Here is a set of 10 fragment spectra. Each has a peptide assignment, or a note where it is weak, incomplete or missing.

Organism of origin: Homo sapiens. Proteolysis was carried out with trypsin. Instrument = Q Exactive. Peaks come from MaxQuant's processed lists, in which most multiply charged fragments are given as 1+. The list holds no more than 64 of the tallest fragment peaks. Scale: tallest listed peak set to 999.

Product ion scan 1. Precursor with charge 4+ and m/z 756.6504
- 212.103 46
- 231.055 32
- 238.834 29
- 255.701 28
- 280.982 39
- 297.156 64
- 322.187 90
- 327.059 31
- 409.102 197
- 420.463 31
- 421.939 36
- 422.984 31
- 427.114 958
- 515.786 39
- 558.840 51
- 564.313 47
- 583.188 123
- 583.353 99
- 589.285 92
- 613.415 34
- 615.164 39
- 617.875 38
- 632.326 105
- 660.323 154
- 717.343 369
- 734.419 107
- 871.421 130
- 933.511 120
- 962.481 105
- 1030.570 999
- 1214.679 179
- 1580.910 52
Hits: {"RGGGGFGAGPGPGGLQSGQTIALPAQGLIEFR": "90%"}
Interpreted peaks: internal-GPG (212.103), internal-PAQ (297.156), y2 (322.187), y9^2 (515.786), y4 (564.313), b7 (589.285), a8 (632.326), b8 (660.323), b9 (717.343), y6 (734.419), b11 (871.421), y8 (933.511), y9 (1030.570), y11 (1214.679)

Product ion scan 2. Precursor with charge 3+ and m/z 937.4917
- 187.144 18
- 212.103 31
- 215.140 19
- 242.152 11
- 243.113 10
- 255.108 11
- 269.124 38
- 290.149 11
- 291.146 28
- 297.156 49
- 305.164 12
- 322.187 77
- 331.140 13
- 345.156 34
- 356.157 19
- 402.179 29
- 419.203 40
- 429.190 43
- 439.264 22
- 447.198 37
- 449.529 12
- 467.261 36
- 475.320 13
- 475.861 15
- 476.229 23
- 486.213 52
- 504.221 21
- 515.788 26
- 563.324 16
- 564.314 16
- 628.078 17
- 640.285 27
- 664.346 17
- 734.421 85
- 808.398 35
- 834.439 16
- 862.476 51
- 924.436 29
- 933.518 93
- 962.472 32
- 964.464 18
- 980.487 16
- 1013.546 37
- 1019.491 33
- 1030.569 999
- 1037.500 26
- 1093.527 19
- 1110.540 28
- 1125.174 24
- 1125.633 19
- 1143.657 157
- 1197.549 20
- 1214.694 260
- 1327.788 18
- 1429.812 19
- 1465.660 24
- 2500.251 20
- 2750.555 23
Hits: {"GGGFGAGPGPGGLQSGQTIALPAQGLIEFR": "90%"}
Interpreted peaks: internal-TI-28 (187.144), internal-GPG (212.103), internal-TI (215.140), internal-LQ (242.152), internal-GPGG (269.124), internal-PAQ (297.156), y2-17 (305.164), y2 (322.187), a6 (419.203), b6-18 (429.190), b6 (447.198), y8^2 (467.261), a7 (476.229), b7-18 (486.213), b7 (504.221), y9^2 (515.788), y10-18^2 (563.324), y4 (564.314), b9-18 (640.285), y6 (734.421), y7 (862.476), y8 (933.518), b13-18 (964.464), y9-17 (1013.546), y9 (1030.569), b14 (1110.540), y10-18 (1125.633), y10 (1143.657), y11 (1214.694), y12 (1327.788)

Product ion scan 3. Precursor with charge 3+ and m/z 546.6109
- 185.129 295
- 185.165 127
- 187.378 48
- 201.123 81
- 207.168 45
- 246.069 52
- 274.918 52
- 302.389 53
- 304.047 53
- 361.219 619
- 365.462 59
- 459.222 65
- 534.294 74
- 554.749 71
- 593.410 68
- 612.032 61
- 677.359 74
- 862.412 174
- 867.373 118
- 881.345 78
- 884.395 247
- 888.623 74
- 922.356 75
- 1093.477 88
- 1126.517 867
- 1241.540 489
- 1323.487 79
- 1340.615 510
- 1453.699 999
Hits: {"AILVDLEPGTMDSVR, carrying a sodium ion in place of a proton (+21.982 Da) at an undetermined site": "40%"}
Interpreted peaks: b2 (185.129), y3 (361.219), y8-17 (867.373), y8 (884.395), y10 (1126.517), y11 (1241.540), y12 (1340.615), y13 (1453.699)

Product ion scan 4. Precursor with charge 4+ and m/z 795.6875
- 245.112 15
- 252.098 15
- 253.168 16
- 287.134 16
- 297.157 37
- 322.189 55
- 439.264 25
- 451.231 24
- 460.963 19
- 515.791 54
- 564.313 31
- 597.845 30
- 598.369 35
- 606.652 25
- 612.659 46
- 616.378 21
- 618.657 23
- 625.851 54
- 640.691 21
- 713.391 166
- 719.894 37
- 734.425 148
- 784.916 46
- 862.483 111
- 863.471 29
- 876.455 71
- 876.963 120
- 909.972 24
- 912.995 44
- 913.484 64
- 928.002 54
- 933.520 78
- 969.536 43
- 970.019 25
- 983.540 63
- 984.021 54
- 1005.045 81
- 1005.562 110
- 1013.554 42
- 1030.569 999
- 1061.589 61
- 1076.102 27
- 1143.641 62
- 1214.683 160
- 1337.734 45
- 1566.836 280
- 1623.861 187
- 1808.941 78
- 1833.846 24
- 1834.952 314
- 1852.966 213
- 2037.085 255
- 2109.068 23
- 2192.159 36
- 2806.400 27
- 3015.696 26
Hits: {"IRQTVN[Deamidated]RGPGLGSTQGQTIALPAQGLIEFR": "90%"}
Interpreted peaks: b2-17 (253.168), internal-TQG (287.134), internal-PAQ (297.157), y2 (322.189), y3 (451.231), y9^2 (515.791), y4 (564.313), b5 (598.369), b12^2 (625.851), b6 (713.391), b14^2 (719.894), y6 (734.425), y7 (862.483), b17^2 (876.455), b17^2+i (876.963), y17-18^2 (912.995), y17-17^2 (913.484), y8 (933.520), b19^2 (983.540), b9-18 (1005.562), y9-17 (1013.554), y9 (1030.569), y10 (1143.641), y11 (1214.683), b13 (1337.734), b15 (1566.836), b16 (1623.861), b18-18 (1834.952), b18 (1852.966), b20 (2037.085)

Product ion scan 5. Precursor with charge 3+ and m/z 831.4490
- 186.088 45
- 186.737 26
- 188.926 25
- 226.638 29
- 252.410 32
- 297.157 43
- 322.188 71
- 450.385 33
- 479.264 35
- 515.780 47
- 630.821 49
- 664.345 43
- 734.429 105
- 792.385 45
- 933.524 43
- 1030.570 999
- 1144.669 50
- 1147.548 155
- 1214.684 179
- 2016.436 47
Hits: {"GAGPGPGGLQSGQTIALPAQGLIEFR": "90%"}
Interpreted peaks: b3 (186.088), internal-PAQ (297.157), y2 (322.188), internal-PGPGGL (479.264), y9^2 (515.780), b9 (664.345), y6 (734.429), b10 (792.385), y8 (933.524), y9 (1030.570), b14-18 (1147.548), y11 (1214.684)

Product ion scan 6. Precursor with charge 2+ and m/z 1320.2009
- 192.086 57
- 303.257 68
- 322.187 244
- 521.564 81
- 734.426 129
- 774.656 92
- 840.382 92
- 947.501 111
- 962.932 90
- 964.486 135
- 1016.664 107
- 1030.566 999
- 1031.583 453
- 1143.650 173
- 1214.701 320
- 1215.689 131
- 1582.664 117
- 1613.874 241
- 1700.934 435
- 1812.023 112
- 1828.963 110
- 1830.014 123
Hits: {"FGAGPGPGGLQSGQTIALPAQGLIEFR": "90%"}
Interpreted peaks: y2 (322.187), y6 (734.426), y9 (1030.566), y10 (1143.650), y11 (1214.701), y15 (1613.874), y16 (1700.934), y17 (1828.963)

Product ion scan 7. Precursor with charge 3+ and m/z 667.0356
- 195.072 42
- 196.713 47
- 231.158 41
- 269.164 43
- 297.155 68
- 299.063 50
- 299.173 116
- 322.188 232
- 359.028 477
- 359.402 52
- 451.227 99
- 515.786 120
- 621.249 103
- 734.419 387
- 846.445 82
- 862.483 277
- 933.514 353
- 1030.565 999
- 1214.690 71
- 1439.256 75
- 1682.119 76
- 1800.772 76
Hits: {"GLQSGQTIALPAQGLIEFR": "90%"}
Interpreted peaks: internal-PAQ (297.155), b3 (299.173), y2 (322.188), y3 (451.227), y9^2 (515.786), y6 (734.419), y7 (862.483), y8 (933.514), y9 (1030.565), y11 (1214.690)

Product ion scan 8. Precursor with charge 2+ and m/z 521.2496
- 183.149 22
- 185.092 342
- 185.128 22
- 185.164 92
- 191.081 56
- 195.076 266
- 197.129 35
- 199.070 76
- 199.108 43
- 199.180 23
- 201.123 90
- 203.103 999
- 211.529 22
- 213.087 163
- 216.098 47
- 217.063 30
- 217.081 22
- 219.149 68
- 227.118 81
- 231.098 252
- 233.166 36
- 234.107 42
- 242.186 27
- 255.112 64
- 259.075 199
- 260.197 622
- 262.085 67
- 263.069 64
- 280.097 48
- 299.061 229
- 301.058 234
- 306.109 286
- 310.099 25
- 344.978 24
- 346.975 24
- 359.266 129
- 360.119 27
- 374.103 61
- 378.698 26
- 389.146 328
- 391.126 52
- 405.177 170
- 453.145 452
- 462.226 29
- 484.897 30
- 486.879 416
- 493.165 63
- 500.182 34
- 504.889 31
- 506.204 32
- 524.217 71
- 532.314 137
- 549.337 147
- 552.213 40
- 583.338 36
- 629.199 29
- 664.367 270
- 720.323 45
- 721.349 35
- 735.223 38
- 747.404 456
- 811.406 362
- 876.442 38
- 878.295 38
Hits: {"TEM[Oxidation]DW[Trp->Kynurenin]VLK": "90%"}
Interpreted peaks: a2 (203.103), b2-18 (213.087), b2 (231.098), y2-18 (242.186), y2 (260.197), y3 (359.266), b3-18 (360.119), internal-DW[Trp->Kynurenin]V (405.177), internal-M[Oxidation]DW[Trp->Kynurenin] (453.145), b4 (493.165), y4-17 (532.314), y4 (549.337), internal-M[Oxidation]DW[Trp->Kynurenin]V (552.213), y5 (664.367), y6-64 (747.404), y6 (811.406), y7-64 (876.442)

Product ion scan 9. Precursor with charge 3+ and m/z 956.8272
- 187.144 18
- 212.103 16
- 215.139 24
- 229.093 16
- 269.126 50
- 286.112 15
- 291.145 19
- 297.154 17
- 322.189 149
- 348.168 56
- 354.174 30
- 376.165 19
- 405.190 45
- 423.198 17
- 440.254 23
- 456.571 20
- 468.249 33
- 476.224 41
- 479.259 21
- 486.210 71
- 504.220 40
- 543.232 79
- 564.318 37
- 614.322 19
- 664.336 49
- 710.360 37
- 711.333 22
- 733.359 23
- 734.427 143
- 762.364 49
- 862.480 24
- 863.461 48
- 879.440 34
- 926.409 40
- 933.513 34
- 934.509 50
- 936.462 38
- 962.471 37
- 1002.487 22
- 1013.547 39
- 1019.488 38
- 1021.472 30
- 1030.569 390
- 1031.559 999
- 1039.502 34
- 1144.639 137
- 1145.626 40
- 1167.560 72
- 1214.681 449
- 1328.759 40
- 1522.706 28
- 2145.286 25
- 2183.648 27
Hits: {"GGGGFGAGPGPGGLQSGQTIALPAQ[Deamidated]GLIEFR": "85%"}
Interpreted peaks: internal-TI-28 (187.144), internal-GPG (212.103), internal-TI (215.139), b4 (229.093), internal-GPGG (269.126), y2 (322.189), a5 (348.168), b5 (376.165), internal-PAQ[Deamidated]GL (468.249), a7 (476.224), b7-18 (486.210), b7 (504.220), b8-18 (543.232), y4 (564.318), y6 (734.427), y7 (863.461), b13 (926.409), y8 (934.509), y9-18 (1013.547), b14-18 (1021.472), y9 (1031.559), b14 (1039.502), y10 (1144.639), y23-18^2 (1145.626), b15 (1167.560), y12 (1328.759), b19-18 (1522.706)

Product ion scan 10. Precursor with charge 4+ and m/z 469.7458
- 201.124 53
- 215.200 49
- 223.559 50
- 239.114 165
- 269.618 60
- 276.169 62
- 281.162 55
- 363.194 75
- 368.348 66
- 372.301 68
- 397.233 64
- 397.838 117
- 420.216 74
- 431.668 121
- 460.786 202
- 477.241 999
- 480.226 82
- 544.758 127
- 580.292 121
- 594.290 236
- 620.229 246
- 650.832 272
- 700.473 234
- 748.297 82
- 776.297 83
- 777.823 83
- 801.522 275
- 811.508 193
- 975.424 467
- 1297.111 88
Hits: {"LDKSQIHDIVLVGGSTR, carrying a calcium ion in place of two protons (+37.947 Da) at an undetermined site": "90%"}
Interpreted peaks: y2 (276.169), y3 (363.194), y4 (420.216), y5 (477.241), b9^2 (544.758), b10^2 (594.290), b11^2 (650.832), b8 (975.424)